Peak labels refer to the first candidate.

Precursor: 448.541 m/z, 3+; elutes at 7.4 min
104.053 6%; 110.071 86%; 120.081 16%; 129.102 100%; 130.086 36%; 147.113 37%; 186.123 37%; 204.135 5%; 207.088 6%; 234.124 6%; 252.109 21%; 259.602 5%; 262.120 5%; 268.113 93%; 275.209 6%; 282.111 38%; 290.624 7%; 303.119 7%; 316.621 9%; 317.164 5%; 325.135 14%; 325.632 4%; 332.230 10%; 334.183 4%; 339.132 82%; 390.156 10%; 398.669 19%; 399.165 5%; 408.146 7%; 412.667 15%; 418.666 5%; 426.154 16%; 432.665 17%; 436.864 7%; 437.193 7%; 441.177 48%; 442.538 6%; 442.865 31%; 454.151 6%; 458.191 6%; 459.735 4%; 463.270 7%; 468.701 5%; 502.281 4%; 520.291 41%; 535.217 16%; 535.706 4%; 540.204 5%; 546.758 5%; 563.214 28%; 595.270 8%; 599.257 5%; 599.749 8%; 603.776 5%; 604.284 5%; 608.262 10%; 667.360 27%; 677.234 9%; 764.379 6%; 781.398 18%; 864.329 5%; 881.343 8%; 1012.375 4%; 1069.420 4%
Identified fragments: 147.113 y(1) +K, 275.209 y(2) +K, 332.230 y(3) +G, 463.270 y(4) +M, 520.291 y(5) +G, 667.360 y(6) +F, 334.183 y(6)²⁺, 781.398 y(7) +N, 459.735 y(8)²⁺ +H, 546.758 y(9)²⁺ +C(+71.04), 603.776 y(10)²⁺ +N, 252.109 b(2) +HN, 426.154 b(3) +C(+71.04), 563.214 b(4) +H, 282.111 b(4)²⁺, 339.132 b(5)²⁺ +N, 412.667 b(6)²⁺ +F, 881.343 b(7) +G, 441.177 b(7)²⁺, 1012.375 b(8) +M, 1069.420 b(9) +G, 599.257 b(10)²⁺ +K, 129.102 y(1)-H2O, 130.086 y(1)-NH3, 764.379 y(7)-NH3, 595.270 y(10)-NH3²⁺, 408.146 b(3)-H2O, 864.329 b(7)-NH3, 432.665 b(7)-NH3²⁺, 535.217 a(4), 442.538 precursor-H2O³⁺, 442.865 precursor-NH3³⁺, 186.123 internal-GK, 234.124 internal-NF-CO, 262.120 internal-NF, 317.164 internal-MGK, 104.053 immonium M, 110.071 immonium H, 120.081 immonium F
Putative peptide: HNC(+71.04)HNFGMGKK, probability 90%
PTMs: propionamide on C3
Elemental formula: C56H86N20O15S2
Intensity explained: 76%
Bonds covered: 10 of 10
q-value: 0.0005
Order not shown by the fragments: none

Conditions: Source species: Akkermansia muciniphila ATCC BAA-835. Sample details: strain: MucT (ATCC BAA-835); material: cells; medium: basal medium; treatment: vehicle control; time: 12 h. The digest was prepared with trypsin. Instrument: Orbitrap Exploris 480; fragmentation: HCD.